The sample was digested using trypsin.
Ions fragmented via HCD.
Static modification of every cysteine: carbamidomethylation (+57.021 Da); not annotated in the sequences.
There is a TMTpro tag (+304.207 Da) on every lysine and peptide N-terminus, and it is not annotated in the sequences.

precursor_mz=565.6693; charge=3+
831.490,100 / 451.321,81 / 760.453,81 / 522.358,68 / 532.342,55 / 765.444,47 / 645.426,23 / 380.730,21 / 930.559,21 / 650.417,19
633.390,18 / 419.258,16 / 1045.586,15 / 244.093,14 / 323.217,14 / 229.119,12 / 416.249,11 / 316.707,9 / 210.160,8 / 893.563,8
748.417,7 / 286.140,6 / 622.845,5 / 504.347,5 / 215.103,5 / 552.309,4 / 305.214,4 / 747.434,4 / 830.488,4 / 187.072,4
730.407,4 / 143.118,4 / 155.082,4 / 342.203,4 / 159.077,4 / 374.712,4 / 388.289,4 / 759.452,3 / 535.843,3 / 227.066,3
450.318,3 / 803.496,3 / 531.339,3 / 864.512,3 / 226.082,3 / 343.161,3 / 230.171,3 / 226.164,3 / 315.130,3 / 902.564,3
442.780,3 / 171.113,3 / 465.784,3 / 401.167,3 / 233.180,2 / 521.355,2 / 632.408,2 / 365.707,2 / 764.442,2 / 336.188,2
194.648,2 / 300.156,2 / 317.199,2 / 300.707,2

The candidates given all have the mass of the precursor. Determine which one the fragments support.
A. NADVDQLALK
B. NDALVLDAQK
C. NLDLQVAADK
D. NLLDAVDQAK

The peptide is NLLDAVDQAK (D).

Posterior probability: 0.99
Assigned peaks: {"143.118": "internal-AV-CO", "159.077": "internal-DA-CO", "171.113": "internal-AV", "187.072": "internal-DA", "215.103": "internal-VD", "226.164": "y1(2+)", "229.119": "internal-LD", "244.093": "internal-DQ", "286.140": "internal-DAV", "300.156": "internal-LDA", "305.214": "tag ion", "315.130": "internal-DQA", "317.199": "y3-NH3(2+)", "342.203": "internal-LLD", "343.161": "internal-VDQ", "374.712": "y4-NH3(2+)", "401.167": "internal-DAVD", "419.258": "b1", "451.321": "y1", "504.347": "a2", "522.358": "y2", "532.342": "b2", "632.408": "y3-H2O", "633.390": "y3-NH3", "645.426": "b3", "650.417": "y3", "747.434": "y4-H2O", "748.417": "y4-NH3", "760.453": "b4", "765.444": "y4", "803.496": "a5", "831.490": "b5", "864.512": "y5", "902.564": "a6", "930.559": "b6", "1045.586": "b7"}